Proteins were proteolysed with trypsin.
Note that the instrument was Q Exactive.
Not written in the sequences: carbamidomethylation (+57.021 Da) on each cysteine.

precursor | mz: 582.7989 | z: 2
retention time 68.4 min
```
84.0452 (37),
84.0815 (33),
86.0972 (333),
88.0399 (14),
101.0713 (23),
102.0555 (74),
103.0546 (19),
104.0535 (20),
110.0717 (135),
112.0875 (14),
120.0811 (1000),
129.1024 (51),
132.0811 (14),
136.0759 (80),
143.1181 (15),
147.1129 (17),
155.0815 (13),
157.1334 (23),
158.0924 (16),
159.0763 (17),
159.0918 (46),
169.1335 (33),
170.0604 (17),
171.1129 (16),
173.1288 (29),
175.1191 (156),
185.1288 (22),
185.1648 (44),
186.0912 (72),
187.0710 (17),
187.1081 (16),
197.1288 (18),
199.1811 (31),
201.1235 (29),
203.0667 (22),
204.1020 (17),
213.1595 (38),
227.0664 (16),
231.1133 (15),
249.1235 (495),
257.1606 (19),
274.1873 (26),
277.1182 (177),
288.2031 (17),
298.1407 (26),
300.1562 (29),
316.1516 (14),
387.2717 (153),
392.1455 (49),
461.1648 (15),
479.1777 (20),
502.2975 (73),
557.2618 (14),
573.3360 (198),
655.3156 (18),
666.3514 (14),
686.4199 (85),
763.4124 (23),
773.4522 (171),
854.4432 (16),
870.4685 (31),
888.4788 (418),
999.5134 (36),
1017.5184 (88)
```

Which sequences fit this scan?
FEDSLADLVR (almost certain)

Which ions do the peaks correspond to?
immonium F at 120.0811; a2 at 249.1235; y8 at 888.4788; immonium L/I at 86.0972; y5 at 573.3360; b2 at 277.1182; y7 at 773.4522; y1 at 175.1191; y3 at 387.2717; y9 at 1017.5184; y6 at 686.4199; immonium E at 102.0555; y4 at 502.2975; b3 at 392.1455; internal LV-CO at 185.1648; internal LV at 213.1595; immonium E-H2O at 84.0452; y9-H2O at 999.5134; y8-H2O at 870.4685; internal LAD at 300.1562; internal SL at 201.1235; internal SL-CO at 173.1288; y2 at 274.1873; internal DSL-H2O at 298.1407; internal LA-CO at 157.1334; internal LA at 185.1288; internal DS at 203.0667; b4 at 479.1777; y2-NH3 at 257.1606; internal AD at 187.0710; internal AD-CO at 159.0763; y1-NH3 at 158.0924; b4-H2O at 461.1648; immonium D at 88.0399; internal DSL at 316.1516; immonium R-NH3 at 112.0875

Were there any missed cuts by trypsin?
It has none.